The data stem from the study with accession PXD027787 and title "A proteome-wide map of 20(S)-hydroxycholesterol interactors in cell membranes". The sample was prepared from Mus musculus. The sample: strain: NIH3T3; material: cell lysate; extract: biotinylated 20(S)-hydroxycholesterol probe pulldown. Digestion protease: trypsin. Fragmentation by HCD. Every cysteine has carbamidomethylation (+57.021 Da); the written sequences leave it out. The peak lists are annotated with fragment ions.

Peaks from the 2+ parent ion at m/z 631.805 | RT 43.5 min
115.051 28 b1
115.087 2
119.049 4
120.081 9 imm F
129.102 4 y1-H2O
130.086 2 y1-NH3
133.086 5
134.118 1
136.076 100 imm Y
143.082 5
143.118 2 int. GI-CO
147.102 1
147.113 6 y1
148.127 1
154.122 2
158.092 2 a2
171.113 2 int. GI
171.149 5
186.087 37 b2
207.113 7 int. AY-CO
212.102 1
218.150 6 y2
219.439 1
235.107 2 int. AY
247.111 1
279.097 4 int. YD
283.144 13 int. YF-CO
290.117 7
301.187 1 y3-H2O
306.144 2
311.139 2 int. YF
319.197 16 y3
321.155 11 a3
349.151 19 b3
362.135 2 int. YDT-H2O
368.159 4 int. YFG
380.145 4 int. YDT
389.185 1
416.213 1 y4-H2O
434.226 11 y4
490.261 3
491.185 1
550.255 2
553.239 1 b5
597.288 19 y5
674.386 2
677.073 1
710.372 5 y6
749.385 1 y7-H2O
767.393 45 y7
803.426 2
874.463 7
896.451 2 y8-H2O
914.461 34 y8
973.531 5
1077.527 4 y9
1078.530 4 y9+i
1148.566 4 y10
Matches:
1. [Carbamyl]-AAYFGIYDTAK	90%
Molecular formula: C59H83N13O18
Monoisotopic mass: 1261.5979 Da
Protein's organism: Mus musculus
Precursor neutral mass: 1261.595 Da
Order not fixed by the main ion series: none